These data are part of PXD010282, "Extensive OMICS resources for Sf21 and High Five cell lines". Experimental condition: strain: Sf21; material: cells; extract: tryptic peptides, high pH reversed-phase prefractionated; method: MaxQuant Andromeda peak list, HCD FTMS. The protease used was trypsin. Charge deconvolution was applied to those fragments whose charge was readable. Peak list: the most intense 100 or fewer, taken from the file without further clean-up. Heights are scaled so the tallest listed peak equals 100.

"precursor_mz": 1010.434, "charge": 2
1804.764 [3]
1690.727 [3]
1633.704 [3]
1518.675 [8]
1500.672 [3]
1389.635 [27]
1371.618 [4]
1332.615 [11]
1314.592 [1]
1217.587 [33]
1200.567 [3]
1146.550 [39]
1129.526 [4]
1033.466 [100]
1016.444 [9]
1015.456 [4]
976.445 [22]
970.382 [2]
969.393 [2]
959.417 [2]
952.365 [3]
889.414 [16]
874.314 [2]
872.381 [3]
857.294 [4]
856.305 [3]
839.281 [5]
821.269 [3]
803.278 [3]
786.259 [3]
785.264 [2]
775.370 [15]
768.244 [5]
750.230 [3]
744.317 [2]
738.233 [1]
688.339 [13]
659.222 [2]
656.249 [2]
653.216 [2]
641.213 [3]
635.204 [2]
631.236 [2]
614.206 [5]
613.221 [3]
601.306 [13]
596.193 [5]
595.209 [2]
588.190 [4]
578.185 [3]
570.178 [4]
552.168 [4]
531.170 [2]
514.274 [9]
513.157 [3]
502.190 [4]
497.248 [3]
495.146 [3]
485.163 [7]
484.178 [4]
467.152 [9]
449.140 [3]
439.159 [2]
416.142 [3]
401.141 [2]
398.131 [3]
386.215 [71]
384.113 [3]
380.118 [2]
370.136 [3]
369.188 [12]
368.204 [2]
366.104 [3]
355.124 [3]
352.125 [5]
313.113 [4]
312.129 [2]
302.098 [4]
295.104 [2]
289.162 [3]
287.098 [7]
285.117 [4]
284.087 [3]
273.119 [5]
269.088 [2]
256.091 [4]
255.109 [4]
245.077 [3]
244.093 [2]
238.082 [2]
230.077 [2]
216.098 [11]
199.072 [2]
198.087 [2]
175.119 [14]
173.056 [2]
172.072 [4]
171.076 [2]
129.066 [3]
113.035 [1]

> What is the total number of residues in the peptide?
21 residues in total.

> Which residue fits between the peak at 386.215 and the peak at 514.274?
Gap of 128.059 observed, consistent with residue mass 128.059 for glutamine (Q).

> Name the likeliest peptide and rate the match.
- TNGGGDEGDALGSNSSSQPNR [confident, 98%]

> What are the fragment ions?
[(1033.466, "y10"), (386.215, "y3"), (1146.550, "y11"), (1217.587, "y12"), (1389.635, "y14"), (976.445, "y9"), (889.414, "y8"), (775.370, "y7"), (175.119, "y1"), (601.306, "y5"), (688.339, "y6"), (369.188, "y3-NH3"), (216.098, "b2"), (1332.615, "y13"), (1016.444, "y10-NH3"), (514.274, "y4"), (1518.675, "y15"), (287.098, "int. GGGD"), (485.163, "b6-NH3"), (273.119, "b3"), (614.206, "b7-NH3"), (302.098, "int. GDE"), (172.072, "int. NG"), (502.190, "b6"), (313.113, "b4-NH3"), (857.294, "b10-NH3"), (484.178, "b6-H2O"), (255.109, "b3-H2O"), (1371.618, "y14-H2O"), (1015.456, "y10-H2O"), (256.091, "b3-NH3"), (1129.526, "y11-NH3"), (289.162, "y2"), (370.136, "b5-NH3"), (613.221, "b7-H2O"), (245.077, "int. DE"), (1633.704, "y16"), (497.248, "y4-NH3"), (1690.727, "y17"), (1804.764, "y19"), (786.259, "b9-NH3"), (803.278, "b9"), (284.087, "int. GDE-H2O"), (1200.567, "y12-NH3"), (1500.672, "y15-H2O"), (856.305, "b10-H2O"), (872.381, "y8-NH3"), (970.382, "b11-NH3"), (199.072, "b2-NH3"), (368.204, "y3-H2O"), (785.264, "b9-H2O"), (312.129, "b4-H2O"), (230.077, "int. GGD"), (959.417, "y9-NH3"), (198.087, "b2-H2O"), (969.393, "b11-H2O"), (631.236, "b7"), (173.056, "int. GD"), (244.093, "int. GDA"), (874.314, "b10"), (1314.592, "y13-H2O")]

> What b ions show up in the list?
b2, b3, b6, b7, b9 and b10.

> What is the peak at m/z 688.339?
It is y6 at m/z 688.339: the last 6 residues (SSQPNR), charge 1+.

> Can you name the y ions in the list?
y1, y2, y3, y4, y5, y6, y7, y8, y9, y10, y11, y12, y13, y14, y15, y16, y17 and y19.

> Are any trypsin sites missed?
Missed cleavages: none.